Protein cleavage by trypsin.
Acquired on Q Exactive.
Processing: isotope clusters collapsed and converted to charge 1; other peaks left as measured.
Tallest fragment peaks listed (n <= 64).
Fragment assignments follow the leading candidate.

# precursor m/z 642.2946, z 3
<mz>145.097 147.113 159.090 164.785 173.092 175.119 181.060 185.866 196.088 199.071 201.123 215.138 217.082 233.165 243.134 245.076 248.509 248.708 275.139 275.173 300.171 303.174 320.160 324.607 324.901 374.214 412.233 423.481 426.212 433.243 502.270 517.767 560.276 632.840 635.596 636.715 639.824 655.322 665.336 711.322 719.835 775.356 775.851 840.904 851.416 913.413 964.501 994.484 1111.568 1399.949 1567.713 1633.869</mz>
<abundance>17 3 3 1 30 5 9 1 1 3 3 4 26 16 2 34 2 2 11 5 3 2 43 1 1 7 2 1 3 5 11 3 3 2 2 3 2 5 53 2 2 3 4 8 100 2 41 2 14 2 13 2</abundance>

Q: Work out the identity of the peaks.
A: 147.113 = y(1) +K; 275.173 = y(2) +Q; 412.233 = y(3) +H; 655.322 = y(5) +QD; 719.835 = y(11)++; 1567.713 = y(12) +E; 840.904 = y(13)++ +L; 245.076 = b(2) +DE; 711.322 = y(11)-NH3++; 775.356 = y(12)-H2O++; 775.851 = y(12)-NH3++; 217.082 = a(2)

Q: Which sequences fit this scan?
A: DELEEFEHQLQDHQK
P(correct): 99%

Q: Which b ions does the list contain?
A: b2.

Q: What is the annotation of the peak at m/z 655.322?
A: m/z: 655.322 | Ion: y(5) | Description: the last 5 residues (QDHQK), charge 1+

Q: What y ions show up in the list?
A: y1, y2, y3, y5, y11, y12 and y13.